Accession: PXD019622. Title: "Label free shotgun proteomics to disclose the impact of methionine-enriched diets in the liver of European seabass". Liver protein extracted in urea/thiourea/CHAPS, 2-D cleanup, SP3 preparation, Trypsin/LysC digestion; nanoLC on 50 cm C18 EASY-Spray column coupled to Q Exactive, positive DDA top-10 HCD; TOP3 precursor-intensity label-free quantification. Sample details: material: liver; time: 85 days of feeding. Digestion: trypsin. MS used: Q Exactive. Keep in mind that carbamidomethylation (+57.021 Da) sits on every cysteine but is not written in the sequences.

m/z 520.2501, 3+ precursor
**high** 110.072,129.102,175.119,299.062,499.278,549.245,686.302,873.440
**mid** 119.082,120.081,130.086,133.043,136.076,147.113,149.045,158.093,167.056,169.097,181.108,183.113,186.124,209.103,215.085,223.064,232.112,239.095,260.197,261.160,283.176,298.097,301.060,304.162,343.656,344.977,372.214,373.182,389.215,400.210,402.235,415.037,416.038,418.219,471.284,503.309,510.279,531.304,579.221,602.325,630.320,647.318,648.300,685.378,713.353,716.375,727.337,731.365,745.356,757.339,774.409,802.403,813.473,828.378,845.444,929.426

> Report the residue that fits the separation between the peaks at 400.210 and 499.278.
A difference of 99.068 is observed; it matches valine (V), residue mass 99.068.

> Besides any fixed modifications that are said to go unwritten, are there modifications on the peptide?
The answer is no.

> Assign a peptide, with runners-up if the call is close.
RGWVMTAAHCVDR
Estimated confidence: 99%

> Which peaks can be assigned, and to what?
immonium H 110.072; y4 549.245; y1 175.119; b4 499.278; b8 873.440; y5 686.302; b7 802.403; a8 845.444; y5^2 343.656; b5 630.320; y6 757.339; b6 731.365; y7 828.378; a7 774.409; b6-H2O 713.353; y3 389.215; y8 929.426; a4 471.284; a5 602.325; b3 400.210; immonium C(cam) 133.043; int. HC 298.097; a3 372.214; int. AH-CO 181.108; int. AH 209.103; y1-NH3 158.093